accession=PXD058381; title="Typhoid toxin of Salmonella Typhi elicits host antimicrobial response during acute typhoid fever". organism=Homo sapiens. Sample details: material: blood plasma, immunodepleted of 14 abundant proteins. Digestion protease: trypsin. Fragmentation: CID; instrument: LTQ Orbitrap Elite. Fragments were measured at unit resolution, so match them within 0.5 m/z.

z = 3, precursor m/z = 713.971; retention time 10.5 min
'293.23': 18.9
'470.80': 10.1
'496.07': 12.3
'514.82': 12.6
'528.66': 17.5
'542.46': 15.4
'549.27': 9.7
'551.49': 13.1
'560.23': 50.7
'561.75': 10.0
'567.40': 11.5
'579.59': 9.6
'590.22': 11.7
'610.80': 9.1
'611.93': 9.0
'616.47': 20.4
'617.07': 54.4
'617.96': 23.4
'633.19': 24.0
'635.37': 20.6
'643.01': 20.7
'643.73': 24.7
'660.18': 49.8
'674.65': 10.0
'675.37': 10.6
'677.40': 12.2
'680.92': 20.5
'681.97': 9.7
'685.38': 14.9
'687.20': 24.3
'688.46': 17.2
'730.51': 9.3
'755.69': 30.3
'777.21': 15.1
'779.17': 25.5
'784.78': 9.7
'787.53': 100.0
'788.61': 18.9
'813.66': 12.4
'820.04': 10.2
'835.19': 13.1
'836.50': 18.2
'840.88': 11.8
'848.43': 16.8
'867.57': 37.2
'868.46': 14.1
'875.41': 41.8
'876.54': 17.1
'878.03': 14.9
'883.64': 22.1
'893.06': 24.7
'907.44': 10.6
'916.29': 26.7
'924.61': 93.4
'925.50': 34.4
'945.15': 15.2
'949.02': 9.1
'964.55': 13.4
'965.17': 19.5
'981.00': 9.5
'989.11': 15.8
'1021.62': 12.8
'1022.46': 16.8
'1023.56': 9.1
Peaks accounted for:
549.27	y4
875.41	y6 +YY
1022.46	y7 +M[+15.9949]
787.53	y12 2+
867.57	y13 2+ +C[+57.0215]
924.61	y14 2+ +N
293.23	b2 +YE
907.44	b7
633.19	b10 2+ +NPM[+15.9949]
560.23	y8 2+ or b9 2+
617.07	y9 2+ or y14 3+
1023.56	y7 isotope
Best candidate: YENC[+57.0215]PKDNPM[+15.9949]YYC[+57.0215]NKK, almost certain, 99%
Modified residues: carbamidomethylation on C4, oxidation on M10 and carbamidomethylation on C13 | Explained intensity: 35% | Bonds covered: 7 of 15 | Protein: Attractin (ATRN, O75882) | Residues: 744-759 | Species: Homo sapiens | Neutral mass: 2138.891 Da